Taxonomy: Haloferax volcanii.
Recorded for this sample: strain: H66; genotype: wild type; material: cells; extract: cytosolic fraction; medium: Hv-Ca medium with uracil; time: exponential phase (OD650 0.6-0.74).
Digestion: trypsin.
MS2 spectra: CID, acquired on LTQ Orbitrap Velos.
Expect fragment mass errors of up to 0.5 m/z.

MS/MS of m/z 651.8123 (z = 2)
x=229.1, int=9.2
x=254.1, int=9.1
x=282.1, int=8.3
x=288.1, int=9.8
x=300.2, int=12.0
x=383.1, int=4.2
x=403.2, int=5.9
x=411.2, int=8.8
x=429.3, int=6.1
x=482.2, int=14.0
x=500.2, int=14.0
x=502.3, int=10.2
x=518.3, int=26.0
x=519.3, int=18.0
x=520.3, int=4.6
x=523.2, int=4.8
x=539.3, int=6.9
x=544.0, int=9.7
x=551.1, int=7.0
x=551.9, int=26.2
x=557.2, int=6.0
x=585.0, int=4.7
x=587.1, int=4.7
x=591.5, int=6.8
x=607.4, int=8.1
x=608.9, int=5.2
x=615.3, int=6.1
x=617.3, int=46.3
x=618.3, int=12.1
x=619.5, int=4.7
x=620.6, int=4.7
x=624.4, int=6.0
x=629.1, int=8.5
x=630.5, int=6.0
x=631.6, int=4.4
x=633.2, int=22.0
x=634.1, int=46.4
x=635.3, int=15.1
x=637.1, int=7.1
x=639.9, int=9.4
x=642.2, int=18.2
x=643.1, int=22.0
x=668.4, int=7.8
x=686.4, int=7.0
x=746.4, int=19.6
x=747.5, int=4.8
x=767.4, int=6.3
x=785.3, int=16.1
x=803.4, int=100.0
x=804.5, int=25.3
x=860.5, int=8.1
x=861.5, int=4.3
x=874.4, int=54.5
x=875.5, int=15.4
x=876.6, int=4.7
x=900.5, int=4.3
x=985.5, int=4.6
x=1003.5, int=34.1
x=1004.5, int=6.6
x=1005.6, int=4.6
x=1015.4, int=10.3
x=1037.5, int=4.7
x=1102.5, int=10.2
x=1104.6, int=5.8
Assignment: EAVEAGEVDDLR 0.99
Monoisotopic mass: 1301.6099 Da; Bond coverage: 9 of 11; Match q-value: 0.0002; Source protein: Large ribosomal subunit protein uL3 (rpl3, A0A6C0UVN8); Position in protein: 131-142; Protein's organism: Haloferax volcanii; Neutral mass: 1301.610 Da; Stretches of unproven order: E1-A2, L11-R12
Ions assigned:
m/z 282.1: b3-H2O+
m/z 288.1: y2+
m/z 300.2: b3+
m/z 403.2: y3+
m/z 411.2: b4-H2O+
m/z 429.3: b4+
m/z 482.2: b5-H2O+
m/z 500.2: b5+
m/z 502.3: y9++
m/z 518.3: y4+
m/z 539.3: b6-H2O+
m/z 551.9: y10++
m/z 557.2: b6+
m/z 617.3: y5+
m/z 618.3: y5+ isotope
m/z 643.1: p-H2O++
m/z 668.4: b7-H2O+
m/z 686.4: b7+
m/z 746.4: y6+
m/z 747.5: y6+ isotope
m/z 767.4: b8-H2O+
m/z 785.3: b8+
m/z 803.4: y7+
m/z 804.5: y7+ isotope
m/z 874.4: y8+
m/z 875.5: y8+ isotope
m/z 900.5: b9+
m/z 985.5: y9-H2O+
m/z 1003.5: y9+
m/z 1004.5: y9+ isotope
m/z 1015.4: b10+
m/z 1102.5: y10+